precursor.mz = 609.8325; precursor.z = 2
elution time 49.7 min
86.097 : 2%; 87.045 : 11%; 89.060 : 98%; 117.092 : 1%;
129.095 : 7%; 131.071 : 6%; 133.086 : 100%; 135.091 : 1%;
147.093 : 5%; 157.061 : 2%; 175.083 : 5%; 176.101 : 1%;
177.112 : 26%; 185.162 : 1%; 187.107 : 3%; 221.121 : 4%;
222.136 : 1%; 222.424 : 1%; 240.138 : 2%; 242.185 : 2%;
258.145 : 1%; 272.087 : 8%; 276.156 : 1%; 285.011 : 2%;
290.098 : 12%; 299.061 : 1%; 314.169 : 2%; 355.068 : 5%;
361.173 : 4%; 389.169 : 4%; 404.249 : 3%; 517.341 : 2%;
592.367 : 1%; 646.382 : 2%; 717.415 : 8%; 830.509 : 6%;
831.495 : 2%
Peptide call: SSDVIAELKEK, good, 90%
Modified residues: none | Chemical formula: C52H91N13O20 | Mass error: +0.1 ppm | Share of listed intensity explained: 16% | Bonds covered: 7 of 10 | Protein: Serine/threonine-protein kinase StkP (stkP, Q97PA9) | Protein positions: 448-458
Matched peaks: 276.16: y2, 404.25: y3, 517.34: y4, 646.38: y5, 717.42: y6, 830.51: y7, 290.10: b3, 389.17: b4, 258.15: y2-H2O, 157.06: b2-H2O, 272.09: b3-H2O, 361.17: a4, 86.10: Imm-L/I

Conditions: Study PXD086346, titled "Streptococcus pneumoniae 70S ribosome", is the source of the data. The sample originates from Streptococcus pneumoniae TIGR4. The sample: strain: TIGR4; material: purified 70S ribosome; genotype: wild type; extract: in-gel trypsin digest, three gel slices. Digested with trypsin. Mass spectrometer used: Q Exactive HF.